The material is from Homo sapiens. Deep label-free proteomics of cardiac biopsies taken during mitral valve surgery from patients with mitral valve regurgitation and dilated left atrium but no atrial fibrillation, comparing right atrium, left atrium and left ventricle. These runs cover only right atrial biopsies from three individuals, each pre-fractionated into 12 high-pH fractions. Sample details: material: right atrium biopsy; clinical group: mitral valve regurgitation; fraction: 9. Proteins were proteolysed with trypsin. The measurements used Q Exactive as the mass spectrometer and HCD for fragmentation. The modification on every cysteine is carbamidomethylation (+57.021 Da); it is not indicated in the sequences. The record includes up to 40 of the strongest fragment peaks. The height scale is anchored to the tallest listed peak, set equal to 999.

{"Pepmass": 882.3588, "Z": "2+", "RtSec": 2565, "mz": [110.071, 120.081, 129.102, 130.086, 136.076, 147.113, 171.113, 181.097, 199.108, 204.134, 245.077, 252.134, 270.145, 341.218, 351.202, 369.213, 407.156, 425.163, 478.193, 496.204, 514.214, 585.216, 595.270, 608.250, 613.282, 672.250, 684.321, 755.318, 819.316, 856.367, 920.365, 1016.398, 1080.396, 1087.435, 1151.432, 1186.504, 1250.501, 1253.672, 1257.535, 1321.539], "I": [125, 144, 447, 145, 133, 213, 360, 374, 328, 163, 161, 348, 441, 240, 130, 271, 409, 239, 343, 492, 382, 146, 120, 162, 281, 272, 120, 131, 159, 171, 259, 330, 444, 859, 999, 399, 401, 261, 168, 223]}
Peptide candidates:
1. EDPTAVACTFSCMM(ox)K: possible
2. EDPTAVACTFSCM(ox)MK: possible
Fragment ions for the leading candidate: imm. F = 120.081; y1-H2O = 129.102; y1-NH3 = 130.086; y1 = 147.113; internal AV = 171.113; internal PT-H2O = 181.097; internal PT = 199.108; b2 = 245.077; internal PTA-H2O = 252.134; internal PTA = 270.145; internal PTAV = 369.213; b4-H2O = 425.163; b5-H2O = 496.204; b5 = 514.214; y4 = 585.216; b6-H2O = 595.270; y5-CH4SO = 608.250; b6 = 613.282; y5 = 672.250; b7 = 684.321; y6-CH4SO = 755.318; y6 = 819.316; y7-CH4SO = 856.367; y7 = 920.365; y8-CH4SO = 1016.398; y8 = 1080.396; y9-CH4SO = 1087.435; y9 = 1151.432; y10-CH4SO = 1186.504; y10 = 1250.501; y11-CH4SO = 1257.535; y11 = 1321.539